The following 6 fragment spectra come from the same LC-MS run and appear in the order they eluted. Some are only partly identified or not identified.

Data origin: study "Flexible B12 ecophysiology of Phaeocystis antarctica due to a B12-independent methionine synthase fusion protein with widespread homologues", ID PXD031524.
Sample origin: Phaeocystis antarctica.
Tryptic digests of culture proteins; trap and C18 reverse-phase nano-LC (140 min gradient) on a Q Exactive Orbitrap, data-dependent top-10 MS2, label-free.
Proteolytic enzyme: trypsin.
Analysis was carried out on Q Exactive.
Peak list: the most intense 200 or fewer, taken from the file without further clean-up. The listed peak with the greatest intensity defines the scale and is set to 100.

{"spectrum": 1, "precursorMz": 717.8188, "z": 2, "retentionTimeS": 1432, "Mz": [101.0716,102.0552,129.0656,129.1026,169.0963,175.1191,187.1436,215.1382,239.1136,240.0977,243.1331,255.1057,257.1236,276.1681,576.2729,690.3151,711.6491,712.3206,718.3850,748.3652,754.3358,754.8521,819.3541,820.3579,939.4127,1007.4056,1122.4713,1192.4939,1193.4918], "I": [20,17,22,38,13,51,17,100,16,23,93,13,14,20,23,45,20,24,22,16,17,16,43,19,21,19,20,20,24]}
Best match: LEANGMENSEANR
Reliability: 99%
Other possibilities: -
Mods: none
Intensity explained: 56%
Labelled peaks: 102.06 [immonium E], 175.12 [y1], 215.14 [a2], 243.13 [b2], 576.27 [y5], 690.32 [y6], 819.35 [y7], 820.36 [y7 isotope], 1007.41 [y9], 1192.49 [y11], 1193.49 [y11 isotope]

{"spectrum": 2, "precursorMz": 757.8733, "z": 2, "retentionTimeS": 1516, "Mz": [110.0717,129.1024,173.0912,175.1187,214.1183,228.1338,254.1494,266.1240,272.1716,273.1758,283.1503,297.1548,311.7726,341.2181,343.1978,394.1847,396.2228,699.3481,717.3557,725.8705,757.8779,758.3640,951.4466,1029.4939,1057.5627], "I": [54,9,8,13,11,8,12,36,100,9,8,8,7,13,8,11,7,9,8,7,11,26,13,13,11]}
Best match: AGHQGLATTM(ox)INER
Reliability: 90%
Other possibilities: -
Mods: oxidation on M10
Intensity explained: 39%
Labelled peaks: 110.07 [immonium H], 175.12 [y1], 266.12 [b3], 343.20 [int(GLAT)], 394.18 [b4], 725.87 [precursor-CH4SO^2], 757.88 [precursor^2], 951.45 [y8], 1057.56 [y10-CH4SO]

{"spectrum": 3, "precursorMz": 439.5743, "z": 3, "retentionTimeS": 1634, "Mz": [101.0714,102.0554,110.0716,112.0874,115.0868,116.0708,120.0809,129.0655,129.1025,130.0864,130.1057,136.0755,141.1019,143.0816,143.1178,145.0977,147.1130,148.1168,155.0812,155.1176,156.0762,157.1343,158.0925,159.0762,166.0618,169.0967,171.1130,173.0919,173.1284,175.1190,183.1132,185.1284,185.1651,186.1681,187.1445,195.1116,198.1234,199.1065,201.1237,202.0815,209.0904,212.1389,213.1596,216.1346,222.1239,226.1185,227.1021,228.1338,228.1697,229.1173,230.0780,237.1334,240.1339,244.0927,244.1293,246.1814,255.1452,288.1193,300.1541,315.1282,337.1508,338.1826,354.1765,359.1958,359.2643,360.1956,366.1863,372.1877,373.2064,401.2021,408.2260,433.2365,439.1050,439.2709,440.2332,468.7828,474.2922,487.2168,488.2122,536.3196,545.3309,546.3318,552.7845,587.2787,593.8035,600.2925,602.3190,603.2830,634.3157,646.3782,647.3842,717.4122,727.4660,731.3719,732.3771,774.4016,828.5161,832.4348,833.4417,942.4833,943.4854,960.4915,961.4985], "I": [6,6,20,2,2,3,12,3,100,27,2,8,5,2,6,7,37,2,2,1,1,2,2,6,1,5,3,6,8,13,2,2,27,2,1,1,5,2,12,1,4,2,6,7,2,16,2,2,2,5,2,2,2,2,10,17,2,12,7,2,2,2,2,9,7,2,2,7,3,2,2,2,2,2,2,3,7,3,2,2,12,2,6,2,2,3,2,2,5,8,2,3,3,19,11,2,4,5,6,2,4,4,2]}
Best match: IDKQDATADIVK
Reliability: 99%
Other possibilities: -
Mods: none
Intensity explained: 53%
Labelled peaks: 101.07 [immonium Q], 129.10 [y1-H2O], 130.09 [y1-NH3], 130.11 [y1-H2O isotope], 147.11 [y1], 148.12 [y1 isotope], 201.12 [a2], 226.12 [int(ATA-H2O)], 228.17 [y2-H2O], 229.12 [b2], 244.13 [int(ATA)], 246.18 [y2], 288.12 [int(DAT)], 300.15 [int(ADI)], 315.13 [int(QDA)], 359.26 [y3], 372.19 [int(DKQ)], 401.20 [int(TADI)], 474.29 [y4], 487.22 [int(DKQD)], 545.33 [y5], 546.33 [y5 isotope], 593.80 [y11-NH3^2], 600.29 [b5], 602.32 [y11^2], 646.38 [y6], 647.38 [y6 isotope], 717.41 [y7], 832.43 [y8], 942.48 [y9-H2O], 943.49 [y9-NH3], 960.49 [y9], 961.50 [y9 isotope]

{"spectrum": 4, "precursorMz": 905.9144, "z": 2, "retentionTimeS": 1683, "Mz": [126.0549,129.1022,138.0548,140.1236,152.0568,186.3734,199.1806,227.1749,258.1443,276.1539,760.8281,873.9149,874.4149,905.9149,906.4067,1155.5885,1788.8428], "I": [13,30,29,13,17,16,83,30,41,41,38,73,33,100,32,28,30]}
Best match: ILDSEDM(ox)VTM(ox)RPDEK
Reliability: 60%
Other possibilities: -
Labelled peaks: 129.10 [y1-H2O], 199.18 [a2], 227.17 [b2], 258.14 [y2-H2O], 276.15 [y2], 873.91 [precursor-CH4SO^2], 874.41 [precursor-CH4SO^2 isotope], 905.91 [precursor^2]

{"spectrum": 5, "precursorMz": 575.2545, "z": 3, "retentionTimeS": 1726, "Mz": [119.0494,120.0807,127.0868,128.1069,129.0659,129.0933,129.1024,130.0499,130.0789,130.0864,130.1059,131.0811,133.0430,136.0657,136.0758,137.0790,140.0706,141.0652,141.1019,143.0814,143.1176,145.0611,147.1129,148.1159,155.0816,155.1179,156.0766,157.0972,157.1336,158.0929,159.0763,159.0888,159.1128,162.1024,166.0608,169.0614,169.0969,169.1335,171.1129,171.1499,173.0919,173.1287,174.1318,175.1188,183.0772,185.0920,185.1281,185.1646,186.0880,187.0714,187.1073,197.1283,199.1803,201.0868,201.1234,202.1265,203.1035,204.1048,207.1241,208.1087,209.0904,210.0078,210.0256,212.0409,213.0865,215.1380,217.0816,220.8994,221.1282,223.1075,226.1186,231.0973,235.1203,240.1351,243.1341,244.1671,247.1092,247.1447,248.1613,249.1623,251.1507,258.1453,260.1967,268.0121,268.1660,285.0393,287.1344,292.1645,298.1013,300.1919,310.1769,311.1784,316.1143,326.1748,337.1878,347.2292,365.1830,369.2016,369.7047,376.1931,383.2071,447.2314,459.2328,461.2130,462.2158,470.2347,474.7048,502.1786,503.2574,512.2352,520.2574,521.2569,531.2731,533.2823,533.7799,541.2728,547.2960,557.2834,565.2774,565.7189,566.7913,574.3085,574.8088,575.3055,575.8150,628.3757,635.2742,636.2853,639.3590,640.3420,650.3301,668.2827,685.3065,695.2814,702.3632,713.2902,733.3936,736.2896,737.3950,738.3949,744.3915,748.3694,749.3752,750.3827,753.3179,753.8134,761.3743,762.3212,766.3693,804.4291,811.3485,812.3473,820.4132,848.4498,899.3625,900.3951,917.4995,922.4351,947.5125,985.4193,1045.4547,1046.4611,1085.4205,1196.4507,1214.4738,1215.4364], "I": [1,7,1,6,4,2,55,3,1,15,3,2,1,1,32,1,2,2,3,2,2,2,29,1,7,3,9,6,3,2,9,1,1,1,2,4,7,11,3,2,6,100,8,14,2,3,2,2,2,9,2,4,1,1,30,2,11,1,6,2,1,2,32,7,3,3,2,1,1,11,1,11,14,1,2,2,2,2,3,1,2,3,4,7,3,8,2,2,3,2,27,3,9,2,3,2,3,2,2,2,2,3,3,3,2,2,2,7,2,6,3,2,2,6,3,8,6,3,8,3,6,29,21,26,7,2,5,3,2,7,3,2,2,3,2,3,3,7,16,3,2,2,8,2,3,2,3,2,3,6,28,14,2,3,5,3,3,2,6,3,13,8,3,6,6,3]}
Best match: TVEGEYPHPSDSDYK
Reliability: 99%
Other possibilities: -
Mods: none
Intensity explained: 39%
Labelled peaks: 129.10 [y1-H2O], 130.09 [y1-NH3], 136.08 [immonium Y], 137.08 [immonium Y isotope], 147.11 [y1], 148.12 [y1 isotope], 173.13 [a2], 174.13 [a2 isotope], 201.12 [b2], 202.13 [b2 isotope], 292.16 [y2-H2O], 298.10 [int(EGE-H2O)], 310.18 [y2], 311.18 [y2 isotope], 316.11 [int(EGE)], 474.70 [y8^2], 502.18 [int(PSDSD)], 512.24 [y4], 753.32 [y13-H2O^2], 753.81 [y13-H2O^2 isotope], 762.32 [y13^2], 811.35 [y7], 812.35 [y7 isotope], 1045.45 [y9], 1046.46 [y9 isotope]

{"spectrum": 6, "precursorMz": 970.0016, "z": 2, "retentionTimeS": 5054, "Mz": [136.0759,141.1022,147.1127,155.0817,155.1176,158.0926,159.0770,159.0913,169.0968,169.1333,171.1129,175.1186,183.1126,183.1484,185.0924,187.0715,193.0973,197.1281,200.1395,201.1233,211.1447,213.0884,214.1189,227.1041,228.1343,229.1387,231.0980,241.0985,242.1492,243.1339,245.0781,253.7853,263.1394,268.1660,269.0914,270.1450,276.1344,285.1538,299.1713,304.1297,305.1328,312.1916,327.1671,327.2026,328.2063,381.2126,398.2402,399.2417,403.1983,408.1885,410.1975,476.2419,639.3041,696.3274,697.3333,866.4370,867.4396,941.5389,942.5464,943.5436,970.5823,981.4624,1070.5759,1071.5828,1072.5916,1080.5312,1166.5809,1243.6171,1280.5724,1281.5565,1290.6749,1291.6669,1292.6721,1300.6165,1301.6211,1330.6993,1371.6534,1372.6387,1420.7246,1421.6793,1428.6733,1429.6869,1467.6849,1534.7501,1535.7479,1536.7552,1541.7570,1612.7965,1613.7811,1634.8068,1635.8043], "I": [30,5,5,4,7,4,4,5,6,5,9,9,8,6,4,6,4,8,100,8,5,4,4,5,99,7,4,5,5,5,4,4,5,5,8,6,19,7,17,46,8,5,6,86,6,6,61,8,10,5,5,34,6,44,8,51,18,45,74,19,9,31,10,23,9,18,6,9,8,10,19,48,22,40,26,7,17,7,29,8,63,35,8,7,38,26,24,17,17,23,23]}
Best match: NIVAIGAGYVDGLGYGGNTK
Reliability: 99%
Other possibilities: -
Mods: none
Intensity explained: 53%
Labelled peaks: 136.08 [immonium Y], 147.11 [y1], 171.11 [int(VA)], 200.14 [a2], 228.13 [b2], 229.14 [b2 isotope], 242.15 [int(AIG)], 263.14 [int(YV)], 299.17 [int(IGAG)], 327.20 [b3], 328.21 [b3 isotope], 381.21 [b4-NH3], 398.24 [b4], 399.24 [b4 isotope], 476.24 [y5], 639.30 [y6], 696.33 [y7], 697.33 [y7 isotope], 866.44 [y9], 867.44 [y9 isotope], 981.46 [y10], 1080.53 [y11], 1300.62 [y13], 1301.62 [y13 isotope], 1371.65 [y14], 1428.67 [y15], 1429.69 [y15 isotope], 1541.76 [y16], 1612.80 [y17]